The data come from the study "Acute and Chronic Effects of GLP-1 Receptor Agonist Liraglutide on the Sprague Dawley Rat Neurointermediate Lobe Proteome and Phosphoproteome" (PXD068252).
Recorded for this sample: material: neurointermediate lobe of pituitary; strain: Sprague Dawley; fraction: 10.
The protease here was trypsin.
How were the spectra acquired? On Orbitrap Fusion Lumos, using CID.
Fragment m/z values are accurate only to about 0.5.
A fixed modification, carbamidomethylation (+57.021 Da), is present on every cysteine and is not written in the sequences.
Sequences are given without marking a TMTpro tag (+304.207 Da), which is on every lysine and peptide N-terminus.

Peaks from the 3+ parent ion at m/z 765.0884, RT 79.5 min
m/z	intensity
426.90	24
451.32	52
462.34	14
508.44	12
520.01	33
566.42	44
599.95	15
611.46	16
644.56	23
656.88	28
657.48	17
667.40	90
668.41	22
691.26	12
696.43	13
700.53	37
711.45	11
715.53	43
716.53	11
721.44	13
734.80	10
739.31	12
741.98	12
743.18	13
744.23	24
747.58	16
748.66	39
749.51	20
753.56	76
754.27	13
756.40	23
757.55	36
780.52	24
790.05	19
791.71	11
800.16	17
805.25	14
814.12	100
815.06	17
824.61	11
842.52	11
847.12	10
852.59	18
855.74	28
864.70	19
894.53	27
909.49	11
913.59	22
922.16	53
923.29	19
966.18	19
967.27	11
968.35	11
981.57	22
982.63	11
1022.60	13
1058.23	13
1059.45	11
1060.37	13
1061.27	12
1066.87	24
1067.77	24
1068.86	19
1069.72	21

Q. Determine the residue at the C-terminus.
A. K = lysine.

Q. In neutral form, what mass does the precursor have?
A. In daltons, 2292.243, from (m/z − 1.00728) × 3.

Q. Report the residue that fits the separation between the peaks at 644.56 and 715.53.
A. Gap: 70.97 | Match: alanine (A) | Residue mass: 71.04

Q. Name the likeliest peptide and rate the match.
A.
- LLLAHADCNSNLTDK	very strong

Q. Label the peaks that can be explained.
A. [(426.90, "b5++"), (451.32, "y1+"), (462.34, "b6++"), (520.01, "b7++"), (566.42, "y2+"), (599.95, "b8++"), (644.56, "b3+"), (656.88, "b9++"), (667.40, "y3+"), (668.41, "y3+ iso1"), (700.53, "b10++"), (715.53, "b4+"), (716.53, "b4+ iso1"), (721.44, "y10++"), (757.55, "b11++"), (780.52, "y4+"), (790.05, "y11++"), (814.12, "b12++"), (824.61, "a5+"), (852.59, "b5+"), (864.70, "b13++"), (894.53, "y5+"), (922.16, "b14++"), (981.57, "y6+"), (982.63, "y6+ iso1")]

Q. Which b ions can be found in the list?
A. b3, b4, b5, b6, b7, b8, b9, b10, b11, b12, b13 and b14.

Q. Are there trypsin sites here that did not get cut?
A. No site was missed.